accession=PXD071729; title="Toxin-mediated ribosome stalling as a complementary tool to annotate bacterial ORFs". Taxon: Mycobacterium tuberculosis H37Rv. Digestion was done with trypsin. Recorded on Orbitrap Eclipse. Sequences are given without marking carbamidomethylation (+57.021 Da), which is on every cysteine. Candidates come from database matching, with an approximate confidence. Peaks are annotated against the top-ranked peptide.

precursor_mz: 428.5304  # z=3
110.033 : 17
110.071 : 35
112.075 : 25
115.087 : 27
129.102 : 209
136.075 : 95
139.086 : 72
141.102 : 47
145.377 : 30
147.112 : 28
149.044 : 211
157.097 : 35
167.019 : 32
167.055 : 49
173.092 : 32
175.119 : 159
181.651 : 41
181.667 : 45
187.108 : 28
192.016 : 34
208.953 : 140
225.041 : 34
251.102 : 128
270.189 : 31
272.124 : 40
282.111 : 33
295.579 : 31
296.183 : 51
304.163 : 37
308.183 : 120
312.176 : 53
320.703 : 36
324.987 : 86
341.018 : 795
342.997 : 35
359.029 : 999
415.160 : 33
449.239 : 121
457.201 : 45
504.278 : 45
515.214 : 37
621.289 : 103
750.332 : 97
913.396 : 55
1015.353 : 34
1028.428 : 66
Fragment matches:
* 129.102 = a2
* 175.119 = y1
* 449.239 = y3
* 621.289 = y5
* 750.332 = y6
* 136.075 = imm(Y)
* 139.086 = b2-H2O
* 1028.428 = y8
* 913.396 = y7
* 312.176 = y2
* 457.201 = y7^2
* 272.124 = int. GVD
* 110.071 = imm(H)
* 157.097 = b2
Best candidate: VGVDYEGDHHR (secure)
Formula: C54H78N18O19 | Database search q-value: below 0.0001 | Precursor neutral mass: 1282.569 Da | Order taken from the database: V1-G2, G7-D8